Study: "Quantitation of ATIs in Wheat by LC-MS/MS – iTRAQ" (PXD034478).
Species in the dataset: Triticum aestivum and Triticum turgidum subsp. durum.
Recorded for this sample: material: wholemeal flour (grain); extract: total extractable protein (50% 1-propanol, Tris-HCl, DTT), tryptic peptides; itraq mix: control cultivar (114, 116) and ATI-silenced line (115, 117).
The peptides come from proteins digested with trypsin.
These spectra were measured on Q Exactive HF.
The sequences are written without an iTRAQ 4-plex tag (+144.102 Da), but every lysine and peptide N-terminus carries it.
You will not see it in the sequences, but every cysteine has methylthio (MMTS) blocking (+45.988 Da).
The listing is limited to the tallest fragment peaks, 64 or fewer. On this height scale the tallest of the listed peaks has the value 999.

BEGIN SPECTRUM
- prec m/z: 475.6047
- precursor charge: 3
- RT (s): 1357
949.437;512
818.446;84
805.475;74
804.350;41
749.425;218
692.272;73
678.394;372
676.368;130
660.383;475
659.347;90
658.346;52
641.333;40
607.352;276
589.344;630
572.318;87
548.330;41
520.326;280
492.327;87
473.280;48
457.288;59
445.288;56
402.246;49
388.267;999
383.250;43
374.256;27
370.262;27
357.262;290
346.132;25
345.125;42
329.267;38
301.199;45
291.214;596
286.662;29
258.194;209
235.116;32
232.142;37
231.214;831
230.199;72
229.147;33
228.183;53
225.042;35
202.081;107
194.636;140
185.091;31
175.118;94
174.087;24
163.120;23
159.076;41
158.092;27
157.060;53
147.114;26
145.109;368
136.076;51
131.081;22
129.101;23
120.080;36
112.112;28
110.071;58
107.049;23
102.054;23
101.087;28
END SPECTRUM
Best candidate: LVYSAASNSPK [0.99]
Chemical formula: C58[13C]6H105N15[15N]2O19; Monoisotopic mass: 1423.7915 Da; Precursor error: +0.6 ppm; Bonds covered: 9 of 10; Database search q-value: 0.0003; Order not shown by the fragments: N8-S9
Peak labels: int(SA-CO) = 131.081, imm Y = 136.076, whole tag = 145.109, int(SA) = 159.076, int(SN-CO) = 174.087, int(SP) = 185.091, y2++ = 194.636, int(SN) = 202.081, y3-H2O++ = 229.147, a1+ = 230.199, b1+ = 258.194, y4-NH3++ = 286.662, y1+ = 291.214, a2+ = 329.267, b2+ = 357.262, y2+ = 388.267, y3-H2O+ = 457.288, a3+ = 492.327, b3+ = 520.326, y4-NH3+ = 572.318, y4+ = 589.344, b4+ = 607.352, y5-NH3+ = 659.347, b5-H2O+ = 660.383, y5+ = 676.368, b5+ = 678.394, b6+ = 749.425, y7+ = 818.446